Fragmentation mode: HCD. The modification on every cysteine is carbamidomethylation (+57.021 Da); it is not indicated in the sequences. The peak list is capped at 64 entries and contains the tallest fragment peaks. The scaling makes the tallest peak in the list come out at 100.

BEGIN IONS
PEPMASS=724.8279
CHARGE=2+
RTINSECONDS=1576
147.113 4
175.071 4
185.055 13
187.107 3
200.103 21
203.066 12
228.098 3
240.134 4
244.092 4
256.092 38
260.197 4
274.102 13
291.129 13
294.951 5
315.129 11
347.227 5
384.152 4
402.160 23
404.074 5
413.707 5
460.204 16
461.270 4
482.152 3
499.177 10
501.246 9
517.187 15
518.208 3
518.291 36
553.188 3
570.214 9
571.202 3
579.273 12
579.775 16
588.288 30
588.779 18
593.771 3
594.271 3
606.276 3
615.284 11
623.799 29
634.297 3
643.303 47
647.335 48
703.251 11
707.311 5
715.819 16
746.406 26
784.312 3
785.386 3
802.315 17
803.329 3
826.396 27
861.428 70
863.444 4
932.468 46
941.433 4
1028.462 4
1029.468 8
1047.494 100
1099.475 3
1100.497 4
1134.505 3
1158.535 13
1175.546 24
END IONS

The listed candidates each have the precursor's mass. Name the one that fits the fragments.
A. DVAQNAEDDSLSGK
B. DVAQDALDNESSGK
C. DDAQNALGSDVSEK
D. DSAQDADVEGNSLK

The answer is D.

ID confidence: 99%
Explained peaks: y10 1047.494; y8 861.428; y6 647.335; y9 932.468; b3-H2O 256.092; y5 518.291; y12²⁺ 623.799; y7 746.406; y11 1175.546; b4 402.160; int(AQ) 200.103; b8 802.315; p-H2O²⁺ 715.819; y11-H2O²⁺ isotope 579.775; b5 517.187; y11-NH3 1158.535; b2-H2O 185.055; b3 274.102; b2 203.066; y11-H2O²⁺ 579.273; b7 703.251; y12-NH3²⁺ 615.284; int(AQD) 315.129; b5-H2O 499.177; b6-H2O 570.214; y3 347.227; b4-H2O 384.152; y1 147.113; y2 260.197; a2 175.071; int(QD) 244.092; y4 461.270; b6-NH3 571.202; b8-H2O 784.312